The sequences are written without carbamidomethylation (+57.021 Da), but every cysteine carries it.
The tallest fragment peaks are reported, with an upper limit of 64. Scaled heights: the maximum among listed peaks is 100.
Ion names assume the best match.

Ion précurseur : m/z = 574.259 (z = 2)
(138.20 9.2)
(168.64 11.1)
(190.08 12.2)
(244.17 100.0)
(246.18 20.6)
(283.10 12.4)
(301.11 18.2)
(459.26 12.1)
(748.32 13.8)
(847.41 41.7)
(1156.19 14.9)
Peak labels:
847.41  y7
246.18  y2
301.11  b3
748.32  y6
283.10  b3-H2O
Candidate sequences:
* DGQVDEEEVK, probability 90%
Modifications: none
Molecular formula: C46H74N12O22
Monoisotopic mass: 1146.5041 Da
Residues whose order the peaks leave open: D1-Q3, D5-E8, V9-K10

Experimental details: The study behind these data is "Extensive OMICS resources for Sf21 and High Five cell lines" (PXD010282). Organisms in this study: Spodoptera frugiperda and Trichoplusia ni. Sample details: strain: High Five; material: cells; extract: tryptic peptides, high pH reversed-phase prefractionated; method: MaxQuant Andromeda peak list, HCD FTMS. Peptides were generated by digestion with trypsin. Multiply charged fragments may be listed at their singly charged m/z, since the data were charge-deconvoluted.